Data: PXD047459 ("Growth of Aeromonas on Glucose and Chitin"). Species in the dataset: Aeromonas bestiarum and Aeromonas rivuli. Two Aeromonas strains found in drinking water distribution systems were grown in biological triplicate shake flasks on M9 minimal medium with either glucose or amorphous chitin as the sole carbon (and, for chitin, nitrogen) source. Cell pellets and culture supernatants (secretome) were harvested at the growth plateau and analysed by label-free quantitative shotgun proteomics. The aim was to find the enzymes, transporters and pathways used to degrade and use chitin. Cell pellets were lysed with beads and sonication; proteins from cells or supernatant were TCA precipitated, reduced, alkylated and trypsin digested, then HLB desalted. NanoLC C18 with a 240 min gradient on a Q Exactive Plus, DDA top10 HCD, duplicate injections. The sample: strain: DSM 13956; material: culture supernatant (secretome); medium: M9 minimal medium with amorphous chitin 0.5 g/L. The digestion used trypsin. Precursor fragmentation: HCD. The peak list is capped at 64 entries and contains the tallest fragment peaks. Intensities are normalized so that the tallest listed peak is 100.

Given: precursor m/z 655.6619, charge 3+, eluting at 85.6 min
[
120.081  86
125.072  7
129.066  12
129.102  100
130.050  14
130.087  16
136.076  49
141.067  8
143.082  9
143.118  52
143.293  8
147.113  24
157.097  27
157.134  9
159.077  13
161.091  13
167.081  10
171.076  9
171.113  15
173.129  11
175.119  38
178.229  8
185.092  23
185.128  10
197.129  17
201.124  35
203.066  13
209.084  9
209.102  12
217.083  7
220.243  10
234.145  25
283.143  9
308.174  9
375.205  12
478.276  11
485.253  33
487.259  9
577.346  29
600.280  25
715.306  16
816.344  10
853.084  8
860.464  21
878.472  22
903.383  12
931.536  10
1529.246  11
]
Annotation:
mz,ion
175.119,y1 +R
485.253,y3 +FY
600.280,y4 +D
715.306,y5 +D
816.344,y6 +T
903.383,y7 +S
157.097,b2 +GV
478.276,b5 +IAH
577.346,b6 +V
878.472,b9 +VDS
860.464,b9-H2O
129.102,a2
141.067,int. AS-H2O
157.134,int. IA-CO
159.077,int. AS
173.129,int. SI-CO
185.128,int. IA
201.124,int. SI
203.066,int. DS
209.102,int. AH
217.083,int. TD
308.174,int. AHV
120.081,F immonium
136.076,Y immonium
ID: GVIAHVVDSIASTDDFYR, 0.99
PTMs: none
Elemental formula: C87H133N23O29
Error: -0.0 ppm
Explained intensity: 64%
Cleavages seen: 10 of 17
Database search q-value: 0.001
Precursor neutral mass: 1963.964 Da